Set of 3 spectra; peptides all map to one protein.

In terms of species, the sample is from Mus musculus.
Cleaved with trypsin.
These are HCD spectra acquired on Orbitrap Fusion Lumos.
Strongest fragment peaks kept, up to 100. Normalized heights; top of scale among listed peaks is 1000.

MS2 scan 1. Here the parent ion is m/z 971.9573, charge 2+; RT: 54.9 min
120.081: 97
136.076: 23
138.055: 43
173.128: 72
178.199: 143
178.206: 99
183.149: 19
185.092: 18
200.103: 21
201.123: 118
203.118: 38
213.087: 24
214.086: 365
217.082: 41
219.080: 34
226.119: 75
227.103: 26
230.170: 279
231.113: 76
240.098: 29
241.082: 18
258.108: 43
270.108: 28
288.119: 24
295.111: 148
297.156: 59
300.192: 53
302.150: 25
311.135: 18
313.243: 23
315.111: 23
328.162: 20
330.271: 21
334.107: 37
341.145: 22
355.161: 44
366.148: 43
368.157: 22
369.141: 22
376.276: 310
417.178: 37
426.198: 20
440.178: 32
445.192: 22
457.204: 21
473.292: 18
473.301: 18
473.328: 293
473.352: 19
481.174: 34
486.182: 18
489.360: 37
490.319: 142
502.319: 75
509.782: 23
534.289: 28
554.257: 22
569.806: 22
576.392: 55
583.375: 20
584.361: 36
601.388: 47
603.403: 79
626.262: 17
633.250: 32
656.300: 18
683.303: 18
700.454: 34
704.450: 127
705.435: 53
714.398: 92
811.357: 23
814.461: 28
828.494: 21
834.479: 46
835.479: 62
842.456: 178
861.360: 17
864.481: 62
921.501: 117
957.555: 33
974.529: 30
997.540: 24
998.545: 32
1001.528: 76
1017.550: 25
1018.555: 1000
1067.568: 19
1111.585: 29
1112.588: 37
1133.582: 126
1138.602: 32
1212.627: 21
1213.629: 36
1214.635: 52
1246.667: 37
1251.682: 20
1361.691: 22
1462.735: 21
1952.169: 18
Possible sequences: {"FM[+15.9949]ADTDLDPGC[+57.0215]TLNK[+229.1629]": "99%"}
Fragment matches:
* 120.081 = F immonium
* 230.170 = cleaved tag
* 231.113 = b2-CH4SO+
* 270.108 = internal-DPG
* 288.119 = internal-ADT
* 295.111 = b2+
* 302.150 = b3-CH4SO+
* 315.111 = internal-PGC[+57.0215]
* 334.107 = internal-M[+15.9949]AD
* 366.148 = b3+
* 376.276 = y1+
* 417.178 = b4-CH4SO+
* 445.192 = internal-DTDL
* 473.292 = y2-NH3+
* 481.174 = b4+
* 490.319 = y2+
* 509.782 = y7++
* 603.403 = y3+
* 633.250 = b6-CH4SO+
* 704.450 = y4+
* 861.360 = b8-CH4SO+
* 864.481 = y5+
* 921.501 = y6+
* 1001.528 = y7-NH3+
* 1018.555 = y7+
* 1133.582 = y8+
* 1246.667 = y9+
* 1361.691 = y10+
* 1462.735 = y11+

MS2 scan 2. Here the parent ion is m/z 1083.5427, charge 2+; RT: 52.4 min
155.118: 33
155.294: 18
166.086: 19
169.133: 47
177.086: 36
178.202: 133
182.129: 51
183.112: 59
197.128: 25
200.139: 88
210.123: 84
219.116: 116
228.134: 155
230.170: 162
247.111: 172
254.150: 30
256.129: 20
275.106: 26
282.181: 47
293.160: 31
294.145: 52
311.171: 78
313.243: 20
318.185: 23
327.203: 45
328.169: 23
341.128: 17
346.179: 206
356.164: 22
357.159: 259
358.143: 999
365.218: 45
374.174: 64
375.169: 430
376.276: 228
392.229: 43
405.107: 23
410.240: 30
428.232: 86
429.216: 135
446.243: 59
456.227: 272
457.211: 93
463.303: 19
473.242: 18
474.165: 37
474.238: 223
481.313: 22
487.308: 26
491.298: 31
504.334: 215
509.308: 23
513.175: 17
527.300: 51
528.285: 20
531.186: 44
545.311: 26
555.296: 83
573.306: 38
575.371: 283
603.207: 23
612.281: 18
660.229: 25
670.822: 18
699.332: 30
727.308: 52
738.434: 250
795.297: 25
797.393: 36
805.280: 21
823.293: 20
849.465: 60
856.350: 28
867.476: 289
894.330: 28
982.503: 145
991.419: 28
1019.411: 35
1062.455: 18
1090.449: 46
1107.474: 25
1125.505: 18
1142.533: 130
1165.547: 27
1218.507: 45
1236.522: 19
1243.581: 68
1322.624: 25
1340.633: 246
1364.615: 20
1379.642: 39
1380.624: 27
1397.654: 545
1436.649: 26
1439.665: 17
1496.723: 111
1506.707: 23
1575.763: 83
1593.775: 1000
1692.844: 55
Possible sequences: {"QVM[+15.9949]VVPVGPTC[+57.0215]DEYAQK[+229.1629]": "99%"}
Fragment matches:
* 169.133 = internal-VP-CO
* 197.128 = internal-VP
* 200.139 = a2+
* 210.123 = b2-H2O+
* 219.116 = internal-VM[+15.9949]-CO
* 228.134 = b2+
* 230.170 = cleaved tag
* 247.111 = internal-VM[+15.9949]
* 254.150 = internal-PVG
* 256.129 = internal-GPT
* 311.171 = b3-CH4SO+
* 346.179 = internal-VM[+15.9949]V
* 357.159 = b3-H2O+
* 358.143 = b3-NH3+
* 375.169 = b3+
* 376.276 = y1+
* 405.107 = internal-C[+57.0215]DE
* 410.240 = b4-CH4SO+
* 446.243 = a4+
* 456.227 = b4-H2O+
* 457.211 = b4-NH3+
* 474.165 = internal-PTC[+57.0215]D
* 474.238 = b4+
* 487.308 = y2-NH3+
* 504.334 = y2+
* 509.308 = b5-CH4SO+
* 545.311 = a5+
* 555.296 = b5-H2O+
* 573.306 = b5+
* 575.371 = y3+
* 603.207 = internal-PTC[+57.0215]DE
* 612.281 = internal-PVGPTC[+57.0215]
* 670.822 = y9++
* 699.332 = y10++
* 738.434 = y4+
* 797.393 = y12++
* 849.465 = y5-H2O+
* 867.476 = y5+
* 982.503 = y6+
* 1125.505 = y7-NH3+
* 1142.533 = y7+
* 1243.581 = y8+
* 1322.624 = y9-H2O+
* 1340.633 = y9+
* 1379.642 = y10-H2O+
* 1380.624 = y10-NH3+
* 1397.654 = y10+
* 1496.723 = y11+
* 1575.763 = y12-H2O+
* 1593.775 = y12+
* 1692.844 = y13+

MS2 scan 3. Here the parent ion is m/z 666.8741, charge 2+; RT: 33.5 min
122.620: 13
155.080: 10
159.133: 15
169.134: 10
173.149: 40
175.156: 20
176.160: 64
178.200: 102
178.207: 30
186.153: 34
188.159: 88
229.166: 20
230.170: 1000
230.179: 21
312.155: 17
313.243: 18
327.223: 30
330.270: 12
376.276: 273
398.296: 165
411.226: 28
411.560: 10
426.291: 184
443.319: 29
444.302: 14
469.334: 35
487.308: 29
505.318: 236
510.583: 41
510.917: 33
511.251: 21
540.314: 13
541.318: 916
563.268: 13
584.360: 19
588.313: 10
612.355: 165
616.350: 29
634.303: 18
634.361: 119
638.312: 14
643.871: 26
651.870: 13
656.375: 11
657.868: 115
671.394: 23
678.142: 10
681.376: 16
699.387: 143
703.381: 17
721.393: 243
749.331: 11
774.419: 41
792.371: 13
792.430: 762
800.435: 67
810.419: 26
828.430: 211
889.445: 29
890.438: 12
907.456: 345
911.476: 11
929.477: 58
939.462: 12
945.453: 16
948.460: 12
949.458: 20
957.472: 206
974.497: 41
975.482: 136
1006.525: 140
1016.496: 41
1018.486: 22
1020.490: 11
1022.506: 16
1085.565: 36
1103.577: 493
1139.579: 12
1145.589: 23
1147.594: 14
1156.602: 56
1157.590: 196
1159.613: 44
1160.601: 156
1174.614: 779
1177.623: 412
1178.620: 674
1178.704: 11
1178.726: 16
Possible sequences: {"[+229.1629]-PVDASEEK[+229.1629]": "99%"}
Fragment matches:
* 230.170 = cleaved tag
* 327.223 = b1+
* 376.276 = y1+
* 398.296 = a2+
* 426.291 = b2+
* 487.308 = y2-H2O+
* 505.318 = y2+
* 541.318 = b3+
* 584.360 = a4+
* 612.355 = b4+
* 616.350 = y3-H2O+
* 634.361 = y3+
* 657.868 = p-H2O++
* 671.394 = a5+
* 681.376 = b5-H2O+
* 699.387 = b5+
* 703.381 = y4-H2O+
* 721.393 = y4+
* 774.419 = y5-H2O+
* 792.430 = y5+
* 800.435 = a6+
* 810.419 = b6-H2O+
* 828.430 = b6+
* 889.445 = y6-H2O+
* 890.438 = y6-NH3+
* 907.456 = y6+
* 929.477 = a7+
* 939.462 = b7-H2O+
* 957.472 = b7+
* 1006.525 = y7+

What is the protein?
Threonine--tRNA ligase 1, cytoplasmic (Tars1, Q9D0R2).

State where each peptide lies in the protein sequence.
PVDASEEK (18-25), QVMVVPVGPTCDEYAQK (619-635), FMADTDLDPGCTLNK (645-659).

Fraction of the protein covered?
Residues covered: 40; residues in the protein: 722; coverage: 6%.